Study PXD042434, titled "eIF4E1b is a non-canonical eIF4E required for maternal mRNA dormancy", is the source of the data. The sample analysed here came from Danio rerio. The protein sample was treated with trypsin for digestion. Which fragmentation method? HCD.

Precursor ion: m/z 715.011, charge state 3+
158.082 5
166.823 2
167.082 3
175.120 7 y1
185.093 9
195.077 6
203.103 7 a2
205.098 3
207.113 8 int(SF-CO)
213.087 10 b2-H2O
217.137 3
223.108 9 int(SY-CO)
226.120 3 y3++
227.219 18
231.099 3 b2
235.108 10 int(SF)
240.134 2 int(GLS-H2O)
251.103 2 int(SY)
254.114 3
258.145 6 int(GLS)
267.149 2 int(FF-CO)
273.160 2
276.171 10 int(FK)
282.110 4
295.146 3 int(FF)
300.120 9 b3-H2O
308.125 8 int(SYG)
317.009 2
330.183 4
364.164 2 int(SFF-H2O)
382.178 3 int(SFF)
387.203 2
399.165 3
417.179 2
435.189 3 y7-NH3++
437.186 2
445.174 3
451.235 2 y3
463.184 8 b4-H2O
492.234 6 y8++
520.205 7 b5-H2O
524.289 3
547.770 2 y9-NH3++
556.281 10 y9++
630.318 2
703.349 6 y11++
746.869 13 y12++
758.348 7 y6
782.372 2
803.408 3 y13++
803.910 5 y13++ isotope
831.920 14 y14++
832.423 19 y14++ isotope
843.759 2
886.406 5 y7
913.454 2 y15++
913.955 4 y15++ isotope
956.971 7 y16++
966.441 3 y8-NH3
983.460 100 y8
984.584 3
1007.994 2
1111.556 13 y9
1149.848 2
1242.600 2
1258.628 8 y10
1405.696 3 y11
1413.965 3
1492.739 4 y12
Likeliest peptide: ETSYGLSFFKPQSGYFER (confidence 99%)
Formula: C100H139N23O30
Matched intensity: 78%
Cleavages seen: 13 of 17
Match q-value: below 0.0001
Protein: Sorting and assembly machinery component 50 homolog B (samm50b, Q5U3I0)
Location: 169-186
Measured neutral mass: 2142.011 Da